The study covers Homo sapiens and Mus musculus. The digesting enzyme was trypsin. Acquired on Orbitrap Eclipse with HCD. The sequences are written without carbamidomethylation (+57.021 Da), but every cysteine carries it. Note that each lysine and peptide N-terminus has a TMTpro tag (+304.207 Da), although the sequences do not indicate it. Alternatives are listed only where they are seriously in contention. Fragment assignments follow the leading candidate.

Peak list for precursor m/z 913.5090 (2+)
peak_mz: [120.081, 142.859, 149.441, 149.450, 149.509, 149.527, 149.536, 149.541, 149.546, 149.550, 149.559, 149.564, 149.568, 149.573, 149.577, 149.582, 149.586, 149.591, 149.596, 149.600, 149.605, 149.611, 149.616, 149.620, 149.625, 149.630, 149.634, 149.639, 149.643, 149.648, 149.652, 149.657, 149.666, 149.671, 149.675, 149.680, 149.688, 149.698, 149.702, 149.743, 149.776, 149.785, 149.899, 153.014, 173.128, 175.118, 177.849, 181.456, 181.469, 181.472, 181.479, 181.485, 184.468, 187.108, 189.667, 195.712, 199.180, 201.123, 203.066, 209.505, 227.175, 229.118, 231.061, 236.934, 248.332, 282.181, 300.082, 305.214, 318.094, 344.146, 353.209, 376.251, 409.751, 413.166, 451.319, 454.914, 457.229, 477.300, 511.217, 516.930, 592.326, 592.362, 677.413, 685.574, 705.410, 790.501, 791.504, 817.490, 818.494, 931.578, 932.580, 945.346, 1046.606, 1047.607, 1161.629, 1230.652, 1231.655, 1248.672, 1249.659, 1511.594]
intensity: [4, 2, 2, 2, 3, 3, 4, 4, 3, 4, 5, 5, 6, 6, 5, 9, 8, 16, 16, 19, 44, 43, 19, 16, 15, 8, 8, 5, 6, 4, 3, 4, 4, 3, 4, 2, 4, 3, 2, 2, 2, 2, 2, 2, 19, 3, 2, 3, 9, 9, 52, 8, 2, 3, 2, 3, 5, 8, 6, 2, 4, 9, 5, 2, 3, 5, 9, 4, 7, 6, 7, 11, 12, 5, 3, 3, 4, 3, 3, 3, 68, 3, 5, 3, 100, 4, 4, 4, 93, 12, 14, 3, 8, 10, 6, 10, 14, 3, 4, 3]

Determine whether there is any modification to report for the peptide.
No, none.

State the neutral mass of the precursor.
1825.003 Da. Working: subtract the proton mass 1.00728 from the m/z, then multiply by 2.

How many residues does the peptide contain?
14 residues in total.

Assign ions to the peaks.
b1	376.251
b2	477.300
b3	592.326
b4	705.410
b5	818.494
b6	931.578
b7	1046.606
b8	1161.629
b9	1248.672
b9-H2O	1230.652
a4	677.413
a5	790.501
internal DDS-H2O	300.082
internal DDS	318.094
internal LDD	344.146
internal LLDD	457.229
immonium F	120.081
whole tag	305.214
b6 iso1	932.580
b7 iso1	1047.607
b9-H2O iso1	1231.655

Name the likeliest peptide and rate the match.
ATDLLLDDSLVSLF
Estimated probability: 0.99